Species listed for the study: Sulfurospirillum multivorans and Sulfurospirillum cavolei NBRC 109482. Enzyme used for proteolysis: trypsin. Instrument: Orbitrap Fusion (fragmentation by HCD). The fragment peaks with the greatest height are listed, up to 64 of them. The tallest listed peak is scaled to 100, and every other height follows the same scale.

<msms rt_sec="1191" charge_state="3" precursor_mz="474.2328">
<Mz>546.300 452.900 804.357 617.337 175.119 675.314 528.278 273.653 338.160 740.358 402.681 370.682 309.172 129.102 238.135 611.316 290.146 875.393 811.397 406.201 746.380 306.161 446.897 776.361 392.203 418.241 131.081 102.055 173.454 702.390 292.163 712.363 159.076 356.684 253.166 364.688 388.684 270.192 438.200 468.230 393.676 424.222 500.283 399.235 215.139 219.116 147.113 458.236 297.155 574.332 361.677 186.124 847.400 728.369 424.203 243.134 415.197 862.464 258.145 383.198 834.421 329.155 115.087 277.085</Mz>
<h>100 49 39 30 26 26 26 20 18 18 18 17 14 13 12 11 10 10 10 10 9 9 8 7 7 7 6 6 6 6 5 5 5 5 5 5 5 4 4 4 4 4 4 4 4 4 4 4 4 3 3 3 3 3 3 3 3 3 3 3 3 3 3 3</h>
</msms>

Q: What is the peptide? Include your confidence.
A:
  LREEM[Oxidation]EAAGKDR, 99%

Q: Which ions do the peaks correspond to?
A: 102.055 (immonium E), 175.119 (y1), 186.124 (int GK), 238.135 (y4(2+)), 253.166 (b2-NH3), 270.192 (b2), 273.653 (y5(2+)), 277.085 (int EM[Oxidation]), 290.146 (y2), 309.172 (y6(2+)), 329.155 (b5-H2O(2+)), 338.160 (b5(2+)), 364.688 (y7-H2O(2+)), 393.676 (b6-H2O(2+)), 399.235 (b3), 402.681 (b6(2+)), 415.197 (int REE), 418.241 (y3), 438.200 (b7(2+)), 452.900 (parent-CH4SO(3+)), 458.236 (y4-NH3), 468.230 (parent-H2O(3+)), 500.283 (a4), 528.278 (b4), 546.300 (y5), 611.316 (b5-CH4SO), 617.337 (y6), 675.314 (b5), 728.369 (y7-H2O), 740.358 (b6-CH4SO), 746.380 (y7), 776.361 (a6), 804.357 (b6), 811.397 (b7-CH4SO), 847.400 (a7), 875.393 (b7)

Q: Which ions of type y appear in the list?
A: y1, y2, y3, y4, y5, y6 and y7.

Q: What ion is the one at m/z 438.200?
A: You are looking at b7(2+) at m/z 438.200, which corresponds to the first 7 residues (LREEMEA), charge 2+.

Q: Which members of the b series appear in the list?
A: b2, b3, b4, b5, b6 and b7.

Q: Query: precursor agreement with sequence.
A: A theoretical m/z of 474.2332 puts the error at -0.7 ppm.